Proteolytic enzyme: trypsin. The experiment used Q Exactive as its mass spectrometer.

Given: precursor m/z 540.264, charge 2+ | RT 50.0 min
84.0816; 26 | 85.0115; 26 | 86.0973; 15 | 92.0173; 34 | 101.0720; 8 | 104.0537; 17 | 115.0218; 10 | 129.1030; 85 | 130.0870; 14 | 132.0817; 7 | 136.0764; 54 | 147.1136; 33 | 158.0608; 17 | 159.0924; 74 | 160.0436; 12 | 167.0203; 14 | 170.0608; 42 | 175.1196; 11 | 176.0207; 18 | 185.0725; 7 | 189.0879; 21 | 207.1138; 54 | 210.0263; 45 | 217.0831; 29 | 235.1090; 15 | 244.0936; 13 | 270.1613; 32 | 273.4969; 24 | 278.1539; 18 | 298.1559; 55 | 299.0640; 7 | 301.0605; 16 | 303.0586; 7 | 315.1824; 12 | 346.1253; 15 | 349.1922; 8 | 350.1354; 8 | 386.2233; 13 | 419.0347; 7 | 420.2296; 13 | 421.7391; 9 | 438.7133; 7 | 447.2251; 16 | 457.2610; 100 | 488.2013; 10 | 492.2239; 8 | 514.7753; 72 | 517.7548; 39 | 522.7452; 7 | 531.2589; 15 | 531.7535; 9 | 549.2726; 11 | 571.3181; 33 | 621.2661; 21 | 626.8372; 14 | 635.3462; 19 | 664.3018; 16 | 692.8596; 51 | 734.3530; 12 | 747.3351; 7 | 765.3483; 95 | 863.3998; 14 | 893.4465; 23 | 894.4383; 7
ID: WKTDEAAMK - very strong
PTMs: none
Theoretical neutral mass: 1078.5117 Da
Intensity explained: 37%
Order not shown by the fragments: none
Fragment assignments:
- imm(K-NH3), 84.0816
- imm(M), 104.0537
- y1-H2O, 129.1030
- y1-NH3, 130.0870
- y1, 147.1136
- imm(W), 159.0924
- y2, 278.1539
- b2-NH3, 298.1559
- b2, 315.1824
- internal-TDE, 346.1253
- y3, 349.1922
- y4, 420.2296
- y8-NH3^2, 438.7133
- y8^2, 447.2251
- b4, 531.2589
- prec-NH3^2, 531.7535
- y5, 549.2726
- y6, 664.3018
- y7-H2O, 747.3351
- y7, 765.3483
- y8, 893.4465